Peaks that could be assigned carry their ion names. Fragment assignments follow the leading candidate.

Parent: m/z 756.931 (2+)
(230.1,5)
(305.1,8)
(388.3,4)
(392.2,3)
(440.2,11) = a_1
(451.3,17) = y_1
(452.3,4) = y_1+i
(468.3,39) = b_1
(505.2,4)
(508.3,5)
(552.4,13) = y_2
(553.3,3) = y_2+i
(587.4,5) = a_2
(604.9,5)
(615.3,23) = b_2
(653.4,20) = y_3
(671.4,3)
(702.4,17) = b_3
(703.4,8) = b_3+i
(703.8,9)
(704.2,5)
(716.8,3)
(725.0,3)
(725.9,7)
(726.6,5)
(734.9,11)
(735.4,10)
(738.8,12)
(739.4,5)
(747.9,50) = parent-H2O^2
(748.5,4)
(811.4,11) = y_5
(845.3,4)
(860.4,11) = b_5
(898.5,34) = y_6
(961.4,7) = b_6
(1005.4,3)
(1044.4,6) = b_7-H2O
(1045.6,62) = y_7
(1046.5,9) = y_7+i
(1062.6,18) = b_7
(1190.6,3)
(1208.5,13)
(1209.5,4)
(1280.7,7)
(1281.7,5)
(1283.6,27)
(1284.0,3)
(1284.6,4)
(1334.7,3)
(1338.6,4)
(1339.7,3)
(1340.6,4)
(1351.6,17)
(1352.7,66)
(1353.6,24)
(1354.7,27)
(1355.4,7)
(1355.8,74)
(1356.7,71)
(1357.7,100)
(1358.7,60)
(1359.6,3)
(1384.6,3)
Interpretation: [+304.2071]-YFSGTTTK[+304.2071]
Confidence in the match: confident
PTMs: a TMTpro tag on the N-terminus and a TMTpro tag on K8
Matched intensity: 36%
Observed mass: 1511.847 Da
Order not shown by the fragments: G4-T5

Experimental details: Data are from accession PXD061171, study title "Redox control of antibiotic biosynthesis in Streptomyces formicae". Sample source (organism): Streptomyces formicae. Experimental condition: material: whole-cell biomass; medium: SFM agar; time: 5 days growth. Peptides were generated by digestion with trypsin. Mass spectrometer: Orbitrap Eclipse. Fragmentation method: CID. Low-resolution MS/MS; allow 0.5 m/z on fragment masses.